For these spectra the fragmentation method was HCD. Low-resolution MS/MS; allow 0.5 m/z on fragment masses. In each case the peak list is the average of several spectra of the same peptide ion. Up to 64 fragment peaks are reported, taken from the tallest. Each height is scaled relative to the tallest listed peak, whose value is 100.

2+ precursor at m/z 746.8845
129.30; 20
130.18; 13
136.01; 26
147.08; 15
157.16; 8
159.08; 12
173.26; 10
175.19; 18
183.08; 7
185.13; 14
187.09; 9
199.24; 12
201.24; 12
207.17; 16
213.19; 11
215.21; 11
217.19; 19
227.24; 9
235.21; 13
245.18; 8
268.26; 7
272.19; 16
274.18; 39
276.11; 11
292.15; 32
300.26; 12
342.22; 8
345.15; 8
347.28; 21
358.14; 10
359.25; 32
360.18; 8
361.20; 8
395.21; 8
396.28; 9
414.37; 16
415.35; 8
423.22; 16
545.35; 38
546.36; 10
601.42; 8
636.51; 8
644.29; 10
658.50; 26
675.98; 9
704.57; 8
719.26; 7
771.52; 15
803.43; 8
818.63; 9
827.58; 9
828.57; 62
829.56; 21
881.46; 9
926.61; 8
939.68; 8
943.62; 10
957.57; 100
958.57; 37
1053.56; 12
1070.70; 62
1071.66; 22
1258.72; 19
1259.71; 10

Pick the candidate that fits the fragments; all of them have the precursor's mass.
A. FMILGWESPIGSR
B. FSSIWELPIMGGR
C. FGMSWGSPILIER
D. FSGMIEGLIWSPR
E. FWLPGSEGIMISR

FSGMIEGLIWSPR, candidate D. Matched b and y ions by option: 1 for A, 3 for B, 5 for C, 15 for D and 3 for E.

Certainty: near certain
Ion assignments:
y1-H2O+	157.16
imm(W)	159.08
y1+	175.19
a2+	207.17
b2-H2O+	217.19
b2+	235.21
y2+	272.19
b3-H2O+	274.18
b3+	292.15
y3-NH3+	342.22
y3+	359.25
y3+ M+1	360.18
a4+	395.21
b4+	423.22
y4+	545.35
y4+ M+1	546.36
y10++	601.42
y5+	658.50
y6+	771.52
y7+	828.57
y7+ M+1	829.56
y8+	957.57
y8+ M+1	958.57
y9+	1070.70
y9+ M+1	1071.66
y11+	1258.72
y11+ M+1	1259.71